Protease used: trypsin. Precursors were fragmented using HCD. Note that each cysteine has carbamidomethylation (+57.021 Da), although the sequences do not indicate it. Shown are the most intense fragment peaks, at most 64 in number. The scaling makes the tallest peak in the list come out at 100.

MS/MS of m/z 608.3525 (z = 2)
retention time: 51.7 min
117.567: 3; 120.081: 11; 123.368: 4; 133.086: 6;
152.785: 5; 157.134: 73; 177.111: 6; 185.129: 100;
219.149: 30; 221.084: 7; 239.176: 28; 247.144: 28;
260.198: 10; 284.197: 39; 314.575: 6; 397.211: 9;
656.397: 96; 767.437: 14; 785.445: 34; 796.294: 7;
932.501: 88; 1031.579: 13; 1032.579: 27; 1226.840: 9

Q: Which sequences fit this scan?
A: ALVFQ[+0.9840]PVAELK (secure, 99%)

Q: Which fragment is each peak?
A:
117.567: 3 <?>; 120.081: 11 <imm. F>; 123.368: 4 <?>; 133.086: 6 <?>;
152.785: 5 <?>; 157.134: 73 <a2>; 177.111: 6 <?>; 185.129: 100 <b2>;
219.149: 30 <int VF-CO>; 221.084: 7 <?>; 239.176: 28 <?>; 247.144: 28 <int VF>;
260.198: 10 <y2>; 284.197: 39 <b3>; 314.575: 6 <?>; 397.211: 9 <int Q[+0.9840]PVA>;
656.397: 96 <y6>; 767.437: 14 <y7-H2O>; 785.445: 34 <y7>; 796.294: 7 <?>;
932.501: 88 <y8>; 1031.579: 13 <y9>; 1032.579: 27 <?>; 1226.840: 9 <?>

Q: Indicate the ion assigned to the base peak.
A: Identity of m/z 185.129: b2 - the first 2 residues (AL), charge 1+.

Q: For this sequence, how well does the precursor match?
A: Compared with the calculated m/z (608.3528), the error amounts to -0.5 ppm.

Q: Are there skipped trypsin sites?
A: No.